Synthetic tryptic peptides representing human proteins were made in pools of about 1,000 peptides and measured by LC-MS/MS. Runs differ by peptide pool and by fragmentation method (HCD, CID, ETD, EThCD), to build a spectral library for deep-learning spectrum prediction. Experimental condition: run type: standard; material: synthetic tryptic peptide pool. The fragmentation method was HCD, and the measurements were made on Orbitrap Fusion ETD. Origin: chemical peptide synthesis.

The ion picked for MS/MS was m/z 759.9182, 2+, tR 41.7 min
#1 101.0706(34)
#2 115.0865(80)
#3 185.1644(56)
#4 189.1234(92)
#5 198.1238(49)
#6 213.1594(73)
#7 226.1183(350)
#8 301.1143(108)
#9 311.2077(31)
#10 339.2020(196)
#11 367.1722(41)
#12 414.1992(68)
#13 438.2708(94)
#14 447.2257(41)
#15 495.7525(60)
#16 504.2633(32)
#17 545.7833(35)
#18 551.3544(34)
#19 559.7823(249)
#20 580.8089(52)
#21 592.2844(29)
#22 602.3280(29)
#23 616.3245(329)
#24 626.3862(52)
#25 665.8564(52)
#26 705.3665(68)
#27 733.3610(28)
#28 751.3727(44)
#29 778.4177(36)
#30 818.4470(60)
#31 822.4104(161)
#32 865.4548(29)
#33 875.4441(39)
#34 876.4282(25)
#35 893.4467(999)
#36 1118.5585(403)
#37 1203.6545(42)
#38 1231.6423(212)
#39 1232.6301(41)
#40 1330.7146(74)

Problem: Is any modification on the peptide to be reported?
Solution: No, there is none to report.

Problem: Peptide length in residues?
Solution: Residue count: 15.

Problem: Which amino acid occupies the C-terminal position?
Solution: Glycine (G).

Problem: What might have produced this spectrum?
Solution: DGQIISHAAPQLVLG
Match confidence: almost certain
Other contenders: nothing close

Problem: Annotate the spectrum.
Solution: 893.4467 b9, 1118.5585 b11, 226.1183 int(PQ), 616.3245 b12^2+, 559.7823 b11^2+, 1231.6423 b12, 339.2020 int(PQL), 822.4104 b8, 301.1143 b3, 438.2708 int(PQLV), 189.1234 y2, 1330.7146 b13, 213.1594 int(LV), 414.1992 b4, 495.7525 b10^2+, 185.1644 int(LV-CO), 626.3862 y6, 665.8564 b13^2+, 198.1238 int(PQ-CO), 751.3727 b7, 1203.6545 a12, 367.1722 int(SHAA), 447.2257 b9^2+, 1232.6301 b12 isotope, 875.4441 b9-H2O, 551.3544 int(PQLVL), 101.0706 imm. Q, 865.4548 a9, 733.3610 b7-H2O, 876.4282 b9-NH3